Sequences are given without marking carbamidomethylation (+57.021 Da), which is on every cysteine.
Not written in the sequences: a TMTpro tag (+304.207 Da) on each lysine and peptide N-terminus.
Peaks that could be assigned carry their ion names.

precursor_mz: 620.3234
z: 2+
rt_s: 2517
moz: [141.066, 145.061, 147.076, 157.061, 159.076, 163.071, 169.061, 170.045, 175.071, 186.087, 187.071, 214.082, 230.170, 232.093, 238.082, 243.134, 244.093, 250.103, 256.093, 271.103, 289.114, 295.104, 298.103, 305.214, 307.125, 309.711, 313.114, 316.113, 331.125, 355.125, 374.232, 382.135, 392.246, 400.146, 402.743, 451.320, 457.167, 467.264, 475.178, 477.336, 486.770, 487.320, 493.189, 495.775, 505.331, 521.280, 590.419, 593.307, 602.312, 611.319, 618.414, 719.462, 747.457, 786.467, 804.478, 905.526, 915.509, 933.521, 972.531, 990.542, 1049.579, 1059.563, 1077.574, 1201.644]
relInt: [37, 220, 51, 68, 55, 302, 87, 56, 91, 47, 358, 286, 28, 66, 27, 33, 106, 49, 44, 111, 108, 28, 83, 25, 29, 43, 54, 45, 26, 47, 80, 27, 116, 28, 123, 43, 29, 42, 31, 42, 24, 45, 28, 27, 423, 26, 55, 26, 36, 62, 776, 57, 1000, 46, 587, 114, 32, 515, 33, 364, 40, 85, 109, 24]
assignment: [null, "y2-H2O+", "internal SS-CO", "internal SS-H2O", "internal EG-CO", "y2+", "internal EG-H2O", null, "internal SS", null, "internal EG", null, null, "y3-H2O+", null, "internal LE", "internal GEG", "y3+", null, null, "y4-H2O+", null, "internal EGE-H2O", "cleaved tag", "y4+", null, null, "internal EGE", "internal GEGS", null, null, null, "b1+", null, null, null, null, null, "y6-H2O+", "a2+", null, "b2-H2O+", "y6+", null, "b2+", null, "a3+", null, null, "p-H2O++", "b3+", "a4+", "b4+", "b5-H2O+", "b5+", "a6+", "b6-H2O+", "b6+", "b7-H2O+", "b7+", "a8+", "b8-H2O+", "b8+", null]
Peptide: SLLEGEGSSG (confidence 99%)
Modified residues: only the fixed ones
Theoretical neutral mass: 1238.6315 Da
Error: +0.6 ppm
Explained intensity: 83%
Backbone bonds with an ion: 8 of 9
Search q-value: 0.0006
Protein match: Keratin, type I cytoskeletal 10 (KRT10, P13645)
Location: 451-460
Precursor neutral mass: 1238.632 Da
Specificity: one end was not made by the enzyme

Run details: Organism: Mus musculus. The sample: extract: streptavidin-enriched biotinylated proteins; fraction: fraction 1. Protein digestion was performed with trypsin. MS2 fragmentation method: HCD.